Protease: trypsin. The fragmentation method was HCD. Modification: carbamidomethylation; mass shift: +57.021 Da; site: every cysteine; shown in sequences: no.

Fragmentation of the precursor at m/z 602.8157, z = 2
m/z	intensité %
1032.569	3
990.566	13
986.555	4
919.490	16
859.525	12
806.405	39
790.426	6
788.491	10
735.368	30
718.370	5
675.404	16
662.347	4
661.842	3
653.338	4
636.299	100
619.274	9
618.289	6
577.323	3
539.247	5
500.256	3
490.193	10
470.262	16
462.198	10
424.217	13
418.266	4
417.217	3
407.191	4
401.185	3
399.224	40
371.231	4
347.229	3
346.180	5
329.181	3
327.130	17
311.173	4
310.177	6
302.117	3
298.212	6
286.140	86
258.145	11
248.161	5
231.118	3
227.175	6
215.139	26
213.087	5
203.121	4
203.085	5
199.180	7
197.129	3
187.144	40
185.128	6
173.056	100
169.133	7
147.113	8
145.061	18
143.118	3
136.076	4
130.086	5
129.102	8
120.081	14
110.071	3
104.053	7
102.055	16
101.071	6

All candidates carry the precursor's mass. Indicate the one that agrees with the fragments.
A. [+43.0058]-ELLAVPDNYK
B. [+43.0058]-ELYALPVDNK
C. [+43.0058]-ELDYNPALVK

A: [+43.0058]-ELLAVPDNYK. The number of matched b and y ions is 13 for A, 5 for B and 5 for C.

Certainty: high, 99%
Annotation: 147.113 y1, 310.177 y2, 424.217 y3, 539.247 y4, 636.299 y5, 735.368 y6, 806.405 y7, 919.490 y8, 1032.569 y9, 173.056 b1, 286.140 b2, 399.224 b3, 470.262 b4, 129.102 y1-H2O, 130.086 y1-NH3, 407.191 y3-NH3, 618.289 y5-H2O, 619.274 y5-NH3, 145.061 a1, 258.145 a2, 371.231 a3, 169.133 int(VP-CO), 185.128 int(LA), 197.129 int(VP), 199.180 int(LL-CO), 213.087 int(PD), 227.175 int(LL), 298.212 int(LLA), 327.130 int(PDN), 490.193 int(PDNY), 102.055 E immonium, 136.076 Y immonium